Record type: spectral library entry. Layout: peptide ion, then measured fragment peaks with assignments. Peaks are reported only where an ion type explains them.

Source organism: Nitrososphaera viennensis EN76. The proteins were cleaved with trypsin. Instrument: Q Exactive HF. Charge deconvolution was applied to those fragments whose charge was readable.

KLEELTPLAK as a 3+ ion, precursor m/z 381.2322
84.0450,49 [immonium E-H2O] 84.0813,679 [immonium K-NH3] 86.0970,852 [immonium L/I] 101.1078,41 [a1] 102.0554,72 [immonium E] 129.1025,371 [y1-H2O]
130.0865,90 [y1-NH3] 147.1129,229 [y1] 183.1497,215 [int. PL-CO] 185.1287,37 [int. LA] 200.1395,61 [y2-H2O] 201.1232,32 [y2-NH3]
211.1443,246 [int. PL] 214.1915,28 [a2] 214.6473,408 [y4²⁺] 215.1392,53 [int. LT] 218.1502,518 [y2] 242.1870,59 [b2]
243.1344,71 [int. LE] 259.0925,46 [int. EE] 282.1815,211 [int. PLA] 331.2340,273 [y3] 353.2182,60 [b3-H2O] 371.2289,91 [b3]
372.1772,146 [int. LEE] 383.2296,57 [int. TPLA] 428.2870,1000 [y4] 454.2650,38 [b8-NH3²⁺] 482.2608,73 [b4-H2O] 485.2622,48 [int. LEEL]
500.2720,382 [b4] 529.3357,88 [y5] 585.3611,129 [a5] 595.3445,145 [b5-H2O] 613.3564,454 [b5] 714.4045,103 [b6]
753.4462,35 [y7-H2O]
Confidence: 99%